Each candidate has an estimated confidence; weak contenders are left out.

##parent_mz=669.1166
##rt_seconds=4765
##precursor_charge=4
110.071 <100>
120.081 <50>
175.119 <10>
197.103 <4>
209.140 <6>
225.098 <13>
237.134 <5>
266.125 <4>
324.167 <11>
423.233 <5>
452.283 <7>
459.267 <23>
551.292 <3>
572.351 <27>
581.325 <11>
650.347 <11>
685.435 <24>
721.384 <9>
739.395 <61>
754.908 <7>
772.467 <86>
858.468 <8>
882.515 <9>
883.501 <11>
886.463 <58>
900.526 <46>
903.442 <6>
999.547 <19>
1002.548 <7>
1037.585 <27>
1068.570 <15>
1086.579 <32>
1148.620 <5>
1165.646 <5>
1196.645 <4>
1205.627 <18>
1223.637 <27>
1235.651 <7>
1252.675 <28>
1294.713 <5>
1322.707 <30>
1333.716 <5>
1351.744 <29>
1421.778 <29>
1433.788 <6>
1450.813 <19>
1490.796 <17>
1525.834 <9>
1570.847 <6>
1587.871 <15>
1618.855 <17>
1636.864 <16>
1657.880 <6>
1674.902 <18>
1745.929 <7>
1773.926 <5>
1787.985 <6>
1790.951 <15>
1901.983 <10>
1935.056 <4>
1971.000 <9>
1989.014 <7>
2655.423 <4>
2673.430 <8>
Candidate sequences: {"(+304.21)-FESAFLSHVVSQHQSLLGNIR": 0.99}
Monoisotopic mass: 2672.4359 Da | Cleavages seen: 17 of 20 | Neutral mass: 2672.437 Da | Order not fixed by the main ion series: S3-A4, G18-I20
What each peak is: 110.071: imm. H, 120.081: imm. F, 175.119: y1, 197.103: SH-CO internal, 209.140: HV-CO internal, 225.098: SH internal, 237.134: HV internal, 266.125: QH internal, 324.167: SHV internal, 423.233: SHVV internal, 452.283: b1, 459.267: y4, 572.351: y5, 581.325: b2, 650.347: b3-H2O, 685.435: y6, 721.384: b4-H2O, 739.395: b4, 754.908: b11++, 772.467: y7, 858.468: a5, 882.515: y8-H2O, 883.501: y8-NH3, 886.463: b5, 900.526: y8, 999.547: b6, 1037.585: y9, 1068.570: b7-H2O, 1086.579: b7, 1148.620: y10-NH3, 1165.646: y10, 1205.627: b8-H2O, 1223.637: b8, 1235.651: y11-NH3, 1252.675: y11, 1294.713: a9, 1322.707: b9, 1351.744: y12, 1421.778: b10, 1433.788: y13-NH3, 1450.813: y13, 1490.796: b11-H2O, 1570.847: y14-NH3, 1587.871: y14, 1618.855: b12-H2O, 1636.864: b12, 1657.880: y15-NH3, 1674.902: y15, 1745.929: a13, 1773.926: b13, 1787.985: y16, 1901.983: b14, 1935.056: y17, 1971.000: b15-H2O, 1989.014: b15, 2673.430: parent

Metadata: Source species: Rattus norvegicus. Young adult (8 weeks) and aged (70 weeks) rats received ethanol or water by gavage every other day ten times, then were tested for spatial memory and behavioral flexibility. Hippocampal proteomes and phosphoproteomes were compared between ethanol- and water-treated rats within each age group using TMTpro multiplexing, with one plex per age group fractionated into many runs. Recorded for this sample: material: hippocampus; time: young adult (8 weeks old at start); tmt mix: ethanol gavage and water gavage rats; fraction: 19. Digestion was done with trypsin. These spectra were measured on Q Exactive HF.